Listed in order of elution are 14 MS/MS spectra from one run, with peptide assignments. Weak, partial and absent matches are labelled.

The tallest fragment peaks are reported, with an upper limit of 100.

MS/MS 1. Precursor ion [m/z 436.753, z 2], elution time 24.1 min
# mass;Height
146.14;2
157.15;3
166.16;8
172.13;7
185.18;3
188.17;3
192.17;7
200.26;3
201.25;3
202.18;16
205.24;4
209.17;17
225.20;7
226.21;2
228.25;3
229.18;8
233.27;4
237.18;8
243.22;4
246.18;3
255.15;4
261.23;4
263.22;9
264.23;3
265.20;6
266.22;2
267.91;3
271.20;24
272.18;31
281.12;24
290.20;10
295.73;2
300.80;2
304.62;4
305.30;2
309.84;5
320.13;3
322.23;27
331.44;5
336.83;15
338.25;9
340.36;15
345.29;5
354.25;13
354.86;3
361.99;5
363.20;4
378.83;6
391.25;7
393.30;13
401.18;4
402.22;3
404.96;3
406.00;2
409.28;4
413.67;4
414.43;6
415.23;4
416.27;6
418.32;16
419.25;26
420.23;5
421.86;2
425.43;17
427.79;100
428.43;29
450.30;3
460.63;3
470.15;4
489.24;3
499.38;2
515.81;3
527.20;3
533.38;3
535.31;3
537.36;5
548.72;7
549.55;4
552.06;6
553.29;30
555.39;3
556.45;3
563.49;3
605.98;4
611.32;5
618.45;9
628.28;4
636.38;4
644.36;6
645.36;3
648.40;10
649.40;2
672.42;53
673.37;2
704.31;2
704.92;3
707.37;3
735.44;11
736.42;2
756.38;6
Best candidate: HSLAKVAF
Certainty: firm
Matched intensity: 24%
Bond coverage: 7 of 7
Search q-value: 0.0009
Stretches of unproven order: none
Fragment annotation: 166.16 is y1 | 237.18 is y2 | 535.31 is y5 | 648.40 is y6 | 735.44 is y7 | 225.20 is b2 | 338.25 is b3 | 409.28 is b4 | 537.36 is b5 | 636.38 is b6 | 707.37 is b7 | 354.25 is b7++ | 391.25 is b4-H2O | 618.45 is b6-H2O | 427.79 is precursor-H2O++ | 649.40 is y6 13C | 736.42 is y7 13C

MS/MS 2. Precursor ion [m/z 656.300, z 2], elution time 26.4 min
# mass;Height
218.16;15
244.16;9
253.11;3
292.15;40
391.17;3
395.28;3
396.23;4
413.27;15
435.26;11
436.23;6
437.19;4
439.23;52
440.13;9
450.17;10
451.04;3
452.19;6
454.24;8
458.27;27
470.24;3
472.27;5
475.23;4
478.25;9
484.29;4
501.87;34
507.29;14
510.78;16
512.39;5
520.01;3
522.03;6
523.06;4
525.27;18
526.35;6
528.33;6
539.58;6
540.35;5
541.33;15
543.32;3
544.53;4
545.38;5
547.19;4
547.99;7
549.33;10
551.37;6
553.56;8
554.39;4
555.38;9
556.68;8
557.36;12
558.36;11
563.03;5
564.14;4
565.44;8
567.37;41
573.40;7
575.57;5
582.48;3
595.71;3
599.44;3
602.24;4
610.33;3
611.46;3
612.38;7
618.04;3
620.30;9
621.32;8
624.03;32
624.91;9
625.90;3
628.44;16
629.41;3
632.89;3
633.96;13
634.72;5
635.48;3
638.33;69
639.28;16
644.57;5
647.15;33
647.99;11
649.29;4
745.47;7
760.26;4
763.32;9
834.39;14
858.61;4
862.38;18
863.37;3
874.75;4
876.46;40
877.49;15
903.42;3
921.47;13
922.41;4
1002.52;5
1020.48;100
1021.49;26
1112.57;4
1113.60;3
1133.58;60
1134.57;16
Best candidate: KM[+15.9949]SSPTDASVIC[+57.0215]
Certainty: firm
Matched intensity: 38%
Bond coverage: 7 of 11
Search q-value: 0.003
Stretches of unproven order: K1-S4, T6-D7
Fragment annotation: 292.15 is y2 | 391.17 is y3 | 478.25 is y4 | 549.33 is y5 | 862.38 is y8 | 450.17 is b4 | 547.19 is b5 | 763.32 is b7 | 834.39 is b8 | 921.47 is b9 | 1020.48 is b10 | 510.78 is b10++ | 1133.58 is b11 | 567.37 is b11++ | 903.42 is b9-H2O | 1002.52 is b10-H2O | 620.30 is a6 | 647.15 is precursor-H2O++ | 451.04 is b4 13C | 863.37 is y8 13C | 922.41 is b9 13C | 1021.49 is b10 13C | 1134.57 is b11 13C

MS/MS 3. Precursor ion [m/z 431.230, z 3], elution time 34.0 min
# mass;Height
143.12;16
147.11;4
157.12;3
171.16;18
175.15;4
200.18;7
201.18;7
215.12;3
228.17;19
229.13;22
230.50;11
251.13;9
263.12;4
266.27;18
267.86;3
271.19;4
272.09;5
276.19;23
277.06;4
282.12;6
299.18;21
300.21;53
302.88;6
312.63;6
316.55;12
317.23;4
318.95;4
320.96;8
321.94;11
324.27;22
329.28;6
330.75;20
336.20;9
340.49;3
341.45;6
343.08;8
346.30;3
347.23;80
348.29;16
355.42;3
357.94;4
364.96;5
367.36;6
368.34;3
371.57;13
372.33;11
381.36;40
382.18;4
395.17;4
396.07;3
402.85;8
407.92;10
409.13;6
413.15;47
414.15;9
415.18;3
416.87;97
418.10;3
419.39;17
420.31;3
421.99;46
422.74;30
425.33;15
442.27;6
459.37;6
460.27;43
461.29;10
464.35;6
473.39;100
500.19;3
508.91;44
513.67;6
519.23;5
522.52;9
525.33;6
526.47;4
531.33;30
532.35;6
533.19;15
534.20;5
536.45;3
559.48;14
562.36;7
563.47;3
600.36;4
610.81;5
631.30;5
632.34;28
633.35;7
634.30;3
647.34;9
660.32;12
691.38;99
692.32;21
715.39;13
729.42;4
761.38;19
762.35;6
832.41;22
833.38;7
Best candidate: RFDGGVEAIATR
Certainty: firm
Matched intensity: 47%
Bond coverage: 7 of 11
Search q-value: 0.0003
Stretches of unproven order: R1-G5
Fragment annotation: 175.15 is y1 | 276.19 is y2 | 347.23 is y3 | 460.27 is y4 | 531.33 is y5 | 266.27 is y5++ | 660.32 is y6 | 330.75 is y6++ | 533.19 is b5 | 632.34 is b6 | 316.55 is b6++ | 761.38 is b7 | 381.36 is b7++ | 832.41 is b8 | 416.87 is b8++ | 473.39 is b9++ | 508.91 is b10++ | 157.12 is y1-H2O | 442.27 is y4-H2O | 407.92 is b8-H2O++ | 559.48 is b11++ or y11-H2O++ | 425.33 is precursor-H2O+++ | 461.29 is y4 13C | 532.35 is y5 13C | 534.20 is b5 13C | 633.35 is b6 13C | 762.35 is b7 13C | 833.38 is b8 13C

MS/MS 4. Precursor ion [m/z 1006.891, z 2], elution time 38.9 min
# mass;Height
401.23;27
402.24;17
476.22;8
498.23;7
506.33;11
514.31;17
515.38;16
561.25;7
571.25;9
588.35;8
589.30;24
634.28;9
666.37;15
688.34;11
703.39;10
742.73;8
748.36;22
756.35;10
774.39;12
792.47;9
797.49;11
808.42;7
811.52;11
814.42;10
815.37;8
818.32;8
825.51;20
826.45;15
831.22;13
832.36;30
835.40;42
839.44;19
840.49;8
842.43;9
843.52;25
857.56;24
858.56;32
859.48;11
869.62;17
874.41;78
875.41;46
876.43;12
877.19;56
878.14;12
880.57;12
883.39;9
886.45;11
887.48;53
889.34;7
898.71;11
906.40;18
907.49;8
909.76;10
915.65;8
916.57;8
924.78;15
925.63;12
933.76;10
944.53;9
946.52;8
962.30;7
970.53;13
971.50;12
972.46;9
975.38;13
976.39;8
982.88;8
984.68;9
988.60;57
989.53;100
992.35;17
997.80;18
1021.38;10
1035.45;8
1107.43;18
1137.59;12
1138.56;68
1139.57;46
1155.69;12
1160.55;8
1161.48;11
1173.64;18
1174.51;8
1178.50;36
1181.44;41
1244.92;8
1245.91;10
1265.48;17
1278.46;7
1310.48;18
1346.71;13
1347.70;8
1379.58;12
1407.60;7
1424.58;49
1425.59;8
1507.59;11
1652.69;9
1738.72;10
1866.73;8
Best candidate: TC[+57.0215]VDINEC[+57.0215]DASNQC[+57.0215]AQQ
Certainty: firm
Matched intensity: 31%
Bond coverage: 13 of 16
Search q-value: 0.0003
Stretches of unproven order: T1-V3, C14-A15
Fragment annotation: 506.33 is y4 | 634.28 is y5 | 748.36 is y6 | 835.40 is y7 | 906.40 is y8 | 1021.38 is y9 | 1181.44 is y10 | 1310.48 is y11 | 1424.58 is y12 | 1652.69 is y14 | 476.22 is b4 | 589.30 is b5 | 703.39 is b6 | 832.36 is b7 | 992.35 is b8 | 1107.43 is b9 | 1178.50 is b10 | 1265.48 is b11 | 1379.58 is b12 | 1507.59 is b13 | 1738.72 is b15 | 1866.73 is b16 | 818.32 is y7-NH3 | 889.34 is y8-NH3 | 1407.60 is y12-NH3 | 571.25 is b5-H2O | 814.42 is b7-H2O | 975.38 is b8-NH3 | 1160.55 is b10-H2O | 1161.48 is b10-NH3 | 561.25 is a5 | 997.80 is precursor-H2O++ | 907.49 is y8 13C | 976.39 is b8-NH3 13C | 1425.59 is y12 13C

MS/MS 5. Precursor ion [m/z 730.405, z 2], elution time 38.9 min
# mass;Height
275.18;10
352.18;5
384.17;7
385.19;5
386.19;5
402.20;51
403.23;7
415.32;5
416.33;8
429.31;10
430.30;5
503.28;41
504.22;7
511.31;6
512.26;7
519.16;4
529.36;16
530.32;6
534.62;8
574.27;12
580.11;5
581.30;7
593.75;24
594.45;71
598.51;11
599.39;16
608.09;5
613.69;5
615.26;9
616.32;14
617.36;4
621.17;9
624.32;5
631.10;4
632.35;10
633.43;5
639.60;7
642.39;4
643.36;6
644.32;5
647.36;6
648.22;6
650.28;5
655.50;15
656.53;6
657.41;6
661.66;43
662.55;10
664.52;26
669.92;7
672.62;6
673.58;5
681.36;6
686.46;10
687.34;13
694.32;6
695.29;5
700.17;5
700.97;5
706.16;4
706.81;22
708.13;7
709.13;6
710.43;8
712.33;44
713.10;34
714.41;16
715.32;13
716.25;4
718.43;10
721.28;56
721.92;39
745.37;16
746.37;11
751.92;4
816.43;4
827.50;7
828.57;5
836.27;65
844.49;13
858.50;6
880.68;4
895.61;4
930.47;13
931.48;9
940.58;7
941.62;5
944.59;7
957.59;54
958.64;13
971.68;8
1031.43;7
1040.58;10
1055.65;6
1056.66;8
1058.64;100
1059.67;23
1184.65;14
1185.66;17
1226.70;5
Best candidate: VLSSEKTVLTPATN
Certainty: firm
Matched intensity: 38%
Bond coverage: 9 of 13
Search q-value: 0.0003
Stretches of unproven order: V1-L2, S3-E5, P11-A12
Fragment annotation: 402.20 is y4 | 503.28 is y5 | 616.32 is y6 | 816.43 is y8 | 944.59 is y9 | 624.32 is y12++ | 745.37 is b7 | 844.49 is b8 | 957.59 is b9 | 1058.64 is b10 | 1226.70 is b12 | 664.52 is b13++ | 384.17 is y4-H2O | 599.39 is y6-NH3 | 1055.65 is y10-H2O | 1056.66 is y10-NH3 | 827.50 is b8-NH3 | 940.58 is b9-NH3 | 1040.58 is b10-H2O | 721.28 is precursor-H2O++ | 403.23 is y4 13C | 504.22 is y5 13C | 617.36 is y6 13C | 941.62 is b9-NH3 13C | 958.64 is b9 13C | 1059.67 is b10 13C

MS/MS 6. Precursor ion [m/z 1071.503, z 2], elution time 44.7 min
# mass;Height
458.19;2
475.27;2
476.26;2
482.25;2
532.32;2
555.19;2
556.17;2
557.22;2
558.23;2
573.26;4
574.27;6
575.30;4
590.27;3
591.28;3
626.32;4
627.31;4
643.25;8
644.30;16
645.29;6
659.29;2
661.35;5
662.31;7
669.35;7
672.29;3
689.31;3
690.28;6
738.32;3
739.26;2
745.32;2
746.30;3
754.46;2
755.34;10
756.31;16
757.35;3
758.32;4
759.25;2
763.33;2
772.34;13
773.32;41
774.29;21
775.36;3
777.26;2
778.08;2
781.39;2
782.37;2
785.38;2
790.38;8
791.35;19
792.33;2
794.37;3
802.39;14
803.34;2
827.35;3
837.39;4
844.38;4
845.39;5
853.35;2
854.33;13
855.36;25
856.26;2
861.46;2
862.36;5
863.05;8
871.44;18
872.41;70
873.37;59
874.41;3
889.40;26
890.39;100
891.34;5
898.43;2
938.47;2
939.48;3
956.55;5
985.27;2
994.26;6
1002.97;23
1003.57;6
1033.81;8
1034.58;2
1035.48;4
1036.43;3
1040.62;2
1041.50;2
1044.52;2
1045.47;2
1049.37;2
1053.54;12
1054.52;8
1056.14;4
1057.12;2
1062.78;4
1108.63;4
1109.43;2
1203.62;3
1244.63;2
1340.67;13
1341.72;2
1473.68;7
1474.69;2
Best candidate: MNGDRIDSLLENDRQQTH
Certainty: firm
Matched intensity: 24%
Bond coverage: 6 of 17
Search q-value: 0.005
Stretches of unproven order: M1-D4, I6-D7, L9-E11, N12-D13, R14-H18
Fragment annotation: 898.43 is y7 | 627.31 is y10++ | 1340.67 is y11 | 863.05 is y14++ | 574.27 is b5 | 802.39 is b7 | 889.40 is b8 | 1244.63 is b11 | 1473.68 is b13 | 556.17 is b5-H2O | 557.22 is b5-NH3 | 785.38 is b7-NH3 | 871.44 is b8-H2O | 872.41 is b8-NH3 | 659.29 is a6 | 803.34 is b7 13C | 1474.69 is b13 13C

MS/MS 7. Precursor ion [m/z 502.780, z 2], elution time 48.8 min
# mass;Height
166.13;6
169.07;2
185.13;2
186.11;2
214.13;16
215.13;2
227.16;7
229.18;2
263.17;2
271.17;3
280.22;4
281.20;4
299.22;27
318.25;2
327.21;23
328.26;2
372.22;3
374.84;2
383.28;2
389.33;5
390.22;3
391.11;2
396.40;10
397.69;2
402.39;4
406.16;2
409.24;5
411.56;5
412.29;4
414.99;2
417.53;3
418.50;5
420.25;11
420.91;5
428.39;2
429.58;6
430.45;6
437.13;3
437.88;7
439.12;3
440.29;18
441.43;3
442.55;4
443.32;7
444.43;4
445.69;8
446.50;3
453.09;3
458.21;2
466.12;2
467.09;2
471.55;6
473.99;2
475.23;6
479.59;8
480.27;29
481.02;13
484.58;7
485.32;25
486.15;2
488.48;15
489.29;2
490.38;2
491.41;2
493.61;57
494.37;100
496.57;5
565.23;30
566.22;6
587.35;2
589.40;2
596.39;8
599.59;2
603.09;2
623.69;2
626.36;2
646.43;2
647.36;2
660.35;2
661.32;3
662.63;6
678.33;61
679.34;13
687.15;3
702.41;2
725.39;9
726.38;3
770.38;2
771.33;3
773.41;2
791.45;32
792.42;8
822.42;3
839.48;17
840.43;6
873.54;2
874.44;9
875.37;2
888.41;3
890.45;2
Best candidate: GGVIIRENF
Certainty: firm
Matched intensity: 45%
Bond coverage: 6 of 8
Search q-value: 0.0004
Stretches of unproven order: G1-V3
Fragment annotation: 166.13 is y1 | 280.22 is y2 | 409.24 is y3 | 565.23 is y4 | 678.33 is y5 | 791.45 is y6 | 396.40 is y6++ | 214.13 is b3 | 327.21 is b4 | 440.29 is b5 | 596.39 is b6 | 725.39 is b7 | 839.48 is b8 | 420.25 is b8++ | 660.35 is y5-H2O | 661.32 is y5-NH3 | 773.41 is y6-H2O | 822.42 is b8-NH3 | 186.11 is a3 | 493.61 is precursor-H2O++ | 441.43 is b5 13C | 566.22 is y4 13C | 679.34 is y5 13C | 726.38 is b7 13C | 792.42 is y6 13C | 840.43 is b8 13C

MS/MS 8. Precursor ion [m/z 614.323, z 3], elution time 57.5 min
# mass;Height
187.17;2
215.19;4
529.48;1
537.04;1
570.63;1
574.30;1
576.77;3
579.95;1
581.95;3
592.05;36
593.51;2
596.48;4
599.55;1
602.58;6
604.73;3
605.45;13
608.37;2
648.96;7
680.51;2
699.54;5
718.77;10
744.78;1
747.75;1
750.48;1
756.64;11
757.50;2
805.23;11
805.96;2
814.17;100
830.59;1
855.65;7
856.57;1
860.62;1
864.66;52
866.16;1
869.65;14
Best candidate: ITN[+0.9840]NTSSVIIEETKKY
Certainty: tentative
Runners-up: ITNN[+0.9840]TSSVIIEETKKY - tentative
Positional isomers that this scan does not fully resolve.
Fragment annotation (first sequence): 605.45 is y10++ | 648.96 is y11++ | 699.54 is y12++ | 756.64 is y13++ | 814.17 is y14++ | 864.66 is y15++ | 576.77 is y15+++ | 215.19 is b2 | 596.48 is y10-H2O++ | 855.65 is y15-H2O++ | 805.23 is y14-H2O++ or y14-NH3++

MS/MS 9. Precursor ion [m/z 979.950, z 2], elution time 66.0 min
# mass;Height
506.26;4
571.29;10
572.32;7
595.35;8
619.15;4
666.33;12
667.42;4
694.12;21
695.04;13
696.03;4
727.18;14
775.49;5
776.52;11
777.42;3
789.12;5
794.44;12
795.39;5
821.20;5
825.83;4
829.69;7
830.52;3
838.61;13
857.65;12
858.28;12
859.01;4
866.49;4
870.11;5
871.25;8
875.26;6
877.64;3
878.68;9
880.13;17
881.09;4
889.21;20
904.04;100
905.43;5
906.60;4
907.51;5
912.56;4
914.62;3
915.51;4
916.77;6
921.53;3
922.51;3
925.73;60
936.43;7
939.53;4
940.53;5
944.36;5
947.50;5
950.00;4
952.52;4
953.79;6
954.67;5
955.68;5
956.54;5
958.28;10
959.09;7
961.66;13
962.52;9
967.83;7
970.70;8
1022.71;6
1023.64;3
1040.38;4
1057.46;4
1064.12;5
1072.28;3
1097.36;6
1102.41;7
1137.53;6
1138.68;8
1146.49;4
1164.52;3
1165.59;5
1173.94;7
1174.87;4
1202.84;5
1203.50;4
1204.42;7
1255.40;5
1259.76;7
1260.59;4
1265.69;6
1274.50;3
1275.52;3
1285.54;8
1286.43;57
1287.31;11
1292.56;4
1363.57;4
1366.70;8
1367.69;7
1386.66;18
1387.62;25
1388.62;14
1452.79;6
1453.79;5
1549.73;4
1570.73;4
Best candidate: SDGQGFTQDDIQAGRVTY at M+1
Certainty: firm
Matched intensity: 19%
Bond coverage: 12 of 17
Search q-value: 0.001
Stretches of unproven order: S1-D2, G3-Q4, G5-F6, G14-V16
Fragment annotation: 595.35 is y5 | 666.33 is y6 | 794.44 is y7 | 907.51 is y8 | 1137.53 is y10 | 1265.69 is y11 | 1366.70 is y12 | 1570.73 is y14 | 878.68 is y16++ | 936.43 is b9 | 1164.52 is b11 | 1292.56 is b12 | 1363.57 is b13 | 838.61 is b16++ | 889.21 is b17++ | 776.52 is y7-H2O | 1146.49 is b11-H2O | 1274.50 is b12-H2O | 970.70 is precursor-H2O++ | 667.42 is y6 13C | 795.39 is y7 13C | 1367.69 is y12 13C

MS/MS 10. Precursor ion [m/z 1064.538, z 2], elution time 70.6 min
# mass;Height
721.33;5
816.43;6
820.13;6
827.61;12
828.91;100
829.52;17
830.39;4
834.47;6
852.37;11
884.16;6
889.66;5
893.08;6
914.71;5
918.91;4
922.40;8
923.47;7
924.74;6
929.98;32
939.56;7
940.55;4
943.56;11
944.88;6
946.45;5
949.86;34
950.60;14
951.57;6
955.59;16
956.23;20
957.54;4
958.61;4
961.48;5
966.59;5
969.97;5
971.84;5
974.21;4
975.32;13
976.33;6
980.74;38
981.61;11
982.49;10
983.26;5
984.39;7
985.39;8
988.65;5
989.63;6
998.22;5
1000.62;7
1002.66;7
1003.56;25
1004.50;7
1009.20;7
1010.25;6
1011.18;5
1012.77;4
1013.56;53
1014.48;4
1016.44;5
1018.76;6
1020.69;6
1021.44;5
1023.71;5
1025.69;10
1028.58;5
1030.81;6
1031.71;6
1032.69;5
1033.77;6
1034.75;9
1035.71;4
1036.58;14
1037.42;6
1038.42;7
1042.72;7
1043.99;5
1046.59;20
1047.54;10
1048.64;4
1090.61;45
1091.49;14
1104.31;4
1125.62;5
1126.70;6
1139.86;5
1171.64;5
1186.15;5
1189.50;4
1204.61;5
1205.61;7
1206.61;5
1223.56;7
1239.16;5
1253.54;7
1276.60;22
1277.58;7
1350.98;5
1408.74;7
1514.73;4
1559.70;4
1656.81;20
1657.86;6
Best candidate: ELTQPPSVSVSPGQTARITC[+57.0215]
Certainty: firm
Matched intensity: 34%
Bond coverage: 8 of 19
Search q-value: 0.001
Stretches of unproven order: E1-L2, T3-Q4, P6-V8, P12-Q14, T15-C20
Fragment annotation: 721.33 is y6 | 1003.56 is y9 | 1090.61 is y10 | 1189.50 is y11 | 1276.60 is y12 | 1559.70 is y15 | 1656.81 is y16 | 828.91 is y16++ | 943.56 is y18++ | 852.37 is b8 | 939.56 is b9 | 1038.42 is b10 | 1125.62 is b11 | 1171.64 is y11-H2O | 834.47 is b8-H2O | 922.40 is b9-NH3 | 1204.61 is b12-H2O | 1205.61 is b12-NH3 | 940.55 is b9 13C | 1004.50 is y9 13C | 1091.49 is y10 13C | 1206.61 is b12-NH3 13C | 1277.58 is y12 13C | 1657.86 is y16 13C

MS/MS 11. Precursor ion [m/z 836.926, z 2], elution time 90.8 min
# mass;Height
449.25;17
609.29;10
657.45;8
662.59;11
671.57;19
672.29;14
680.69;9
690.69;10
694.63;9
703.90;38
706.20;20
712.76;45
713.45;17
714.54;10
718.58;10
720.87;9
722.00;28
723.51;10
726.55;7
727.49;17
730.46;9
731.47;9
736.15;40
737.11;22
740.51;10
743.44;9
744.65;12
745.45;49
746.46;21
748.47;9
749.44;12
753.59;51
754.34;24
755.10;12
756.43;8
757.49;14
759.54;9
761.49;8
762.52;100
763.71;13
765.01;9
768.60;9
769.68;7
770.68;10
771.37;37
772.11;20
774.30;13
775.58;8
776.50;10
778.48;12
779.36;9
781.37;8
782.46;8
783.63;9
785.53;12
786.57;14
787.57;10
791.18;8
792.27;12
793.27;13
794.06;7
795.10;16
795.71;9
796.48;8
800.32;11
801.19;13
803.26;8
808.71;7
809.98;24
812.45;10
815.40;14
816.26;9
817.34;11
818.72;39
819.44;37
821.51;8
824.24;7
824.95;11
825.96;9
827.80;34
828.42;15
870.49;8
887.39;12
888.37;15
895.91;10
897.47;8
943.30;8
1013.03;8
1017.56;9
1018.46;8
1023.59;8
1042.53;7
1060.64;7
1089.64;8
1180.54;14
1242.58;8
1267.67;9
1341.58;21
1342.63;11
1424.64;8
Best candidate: EYIN[+0.9840]ETHPGTVVTVL
Certainty: good
Matched intensity: 11%
Bond coverage: 7 of 14
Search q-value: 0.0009
Stretches of unproven order: E1-I3, N4-E5, T6-H7, P8-G9, T10-V11, T13-V14
Fragment annotation: 785.53 is y8 | 1023.59 is y10 | 1267.67 is y12 | 888.37 is b7 | 1042.53 is b9 | 1242.58 is b11 | 1341.58 is b12 | 771.37 is b14++ | 1424.64 is b13-H2O | 827.80 is precursor-H2O++ | 1342.63 is b12 13C

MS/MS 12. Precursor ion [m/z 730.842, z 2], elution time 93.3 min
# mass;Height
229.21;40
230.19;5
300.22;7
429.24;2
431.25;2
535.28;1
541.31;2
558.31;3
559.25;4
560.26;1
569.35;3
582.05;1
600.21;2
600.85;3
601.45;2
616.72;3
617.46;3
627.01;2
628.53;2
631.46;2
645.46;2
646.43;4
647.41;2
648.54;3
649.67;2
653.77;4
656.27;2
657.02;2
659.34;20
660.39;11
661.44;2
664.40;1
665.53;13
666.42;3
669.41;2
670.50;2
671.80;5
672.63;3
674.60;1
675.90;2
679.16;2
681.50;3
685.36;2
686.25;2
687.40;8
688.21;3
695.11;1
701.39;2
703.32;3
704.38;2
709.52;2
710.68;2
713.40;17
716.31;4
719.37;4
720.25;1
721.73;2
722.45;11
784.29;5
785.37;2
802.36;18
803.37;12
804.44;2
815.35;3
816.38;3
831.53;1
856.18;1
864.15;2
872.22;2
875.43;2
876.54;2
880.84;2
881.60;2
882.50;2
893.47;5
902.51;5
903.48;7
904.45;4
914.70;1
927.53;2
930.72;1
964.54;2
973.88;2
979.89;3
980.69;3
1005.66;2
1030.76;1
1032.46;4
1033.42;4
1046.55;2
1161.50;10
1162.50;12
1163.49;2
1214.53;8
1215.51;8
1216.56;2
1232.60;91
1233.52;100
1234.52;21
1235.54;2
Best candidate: SN[+0.9840]GADLSGVTEEAPL
Certainty: good
Matched intensity: 41%
Bond coverage: 8 of 14
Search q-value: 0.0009
Stretches of unproven order: S1-L6, P14-L15
Fragment annotation: 229.21 is y2 | 300.22 is y3 | 558.31 is y5 | 659.34 is y6 | 902.51 is y9 | 559.25 is b6 | 646.43 is b7 | 703.32 is b8 | 802.36 is b9 | 903.48 is b10 | 1032.46 is b11 | 1161.50 is b12 | 1232.60 is b13 | 784.29 is b9-H2O | 1214.53 is b13-H2O | 560.26 is b6 13C | 647.41 is b7 13C | 660.39 is y6 13C | 904.45 is b10 13C

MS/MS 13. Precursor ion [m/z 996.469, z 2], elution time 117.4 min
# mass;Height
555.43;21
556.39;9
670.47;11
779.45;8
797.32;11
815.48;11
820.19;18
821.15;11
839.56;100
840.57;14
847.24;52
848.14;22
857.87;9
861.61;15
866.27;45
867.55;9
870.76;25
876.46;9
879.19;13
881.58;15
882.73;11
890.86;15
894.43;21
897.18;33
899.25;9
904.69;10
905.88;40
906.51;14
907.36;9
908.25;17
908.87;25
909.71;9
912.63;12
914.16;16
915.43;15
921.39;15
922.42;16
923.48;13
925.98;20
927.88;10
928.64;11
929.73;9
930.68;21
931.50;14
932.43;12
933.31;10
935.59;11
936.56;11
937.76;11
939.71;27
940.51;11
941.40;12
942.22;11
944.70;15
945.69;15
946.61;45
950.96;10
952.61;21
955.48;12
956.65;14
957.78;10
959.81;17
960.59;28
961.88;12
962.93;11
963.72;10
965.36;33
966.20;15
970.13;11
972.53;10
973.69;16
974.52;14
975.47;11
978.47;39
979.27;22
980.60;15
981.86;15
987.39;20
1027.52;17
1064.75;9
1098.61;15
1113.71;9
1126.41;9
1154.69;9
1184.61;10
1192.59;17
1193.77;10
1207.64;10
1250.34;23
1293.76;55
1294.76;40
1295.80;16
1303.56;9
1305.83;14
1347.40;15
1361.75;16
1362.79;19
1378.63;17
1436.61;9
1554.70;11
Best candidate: N[+0.9840]GINTLGENIADNGGLGQAY
Certainty: tentative
Runners-up: NGIN[+0.9840]TLGENIADNGGLGQAY - speculative; NGINTLGEN[+0.9840]IADNGGLGQAY - speculative
Positional isomers that this scan does not fully resolve.
Fragment annotation (first sequence): 779.45 is y8 | 894.43 is y9 | 965.36 is y10 | 1192.59 is y12 | 1378.63 is y14 | 1027.52 is b10 | 1098.61 is b11 | 1554.70 is b16 | 987.39 is precursor-H2O++ | 966.20 is y10 13C | 1193.77 is y12 13C

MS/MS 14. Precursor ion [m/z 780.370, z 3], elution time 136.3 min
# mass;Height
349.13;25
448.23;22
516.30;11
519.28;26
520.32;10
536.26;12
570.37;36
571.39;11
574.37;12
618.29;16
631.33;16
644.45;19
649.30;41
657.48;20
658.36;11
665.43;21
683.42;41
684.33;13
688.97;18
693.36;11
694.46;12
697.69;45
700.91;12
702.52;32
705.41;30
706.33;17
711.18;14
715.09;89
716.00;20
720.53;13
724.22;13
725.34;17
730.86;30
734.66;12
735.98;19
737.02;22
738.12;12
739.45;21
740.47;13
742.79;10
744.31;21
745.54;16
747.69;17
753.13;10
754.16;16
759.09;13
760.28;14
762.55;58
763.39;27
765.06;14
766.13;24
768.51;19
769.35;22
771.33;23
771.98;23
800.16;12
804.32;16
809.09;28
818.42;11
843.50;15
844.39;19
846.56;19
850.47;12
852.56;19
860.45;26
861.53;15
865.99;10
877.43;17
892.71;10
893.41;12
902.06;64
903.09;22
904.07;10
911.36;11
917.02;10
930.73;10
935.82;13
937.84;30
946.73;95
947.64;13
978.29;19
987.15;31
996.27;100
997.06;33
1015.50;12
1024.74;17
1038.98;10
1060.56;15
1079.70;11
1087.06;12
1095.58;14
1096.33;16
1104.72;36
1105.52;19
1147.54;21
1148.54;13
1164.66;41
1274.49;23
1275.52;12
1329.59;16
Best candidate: LFPLVSC[+57.0215]ENSPSDTSSVAVGC[+57.0215]L
Certainty: good
Matched intensity: 33%
Bond coverage: 11 of 21
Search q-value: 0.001
Stretches of unproven order: L1-V5, S6-N9, P11-D13, T14-S15
Fragment annotation: 349.13 is y3 | 448.23 is y4 | 519.28 is y5 | 618.29 is y6 | 705.41 is y7 | 893.41 is y9 | 570.37 is b5 | 1060.56 is b9 | 1147.54 is b10 | 946.73 is b18++ | 996.27 is b19++ | 1024.74 is b20++ | 1104.72 is b21++ | 715.09 is b13-H2O++ | 902.06 is b17-H2O++ | 987.15 is b19-H2O++ | 657.48 is b6 or b12-H2O++ | 1095.58 is y11 or b21-H2O++ | 520.32 is y5 13C | 571.39 is b5 13C | 706.33 is y7 13C | 1148.54 is b10 13C

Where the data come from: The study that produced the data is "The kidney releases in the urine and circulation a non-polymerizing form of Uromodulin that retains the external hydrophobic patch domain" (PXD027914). The sample was prepared from Homo sapiens. Sample details: method: Orbitrap Fusion Lumos, chymotrypsin digest, CID. The peptides result from digestion with chymotrypsin. Fragmentation used: CID. Fragment tolerance: 0.5 m/z.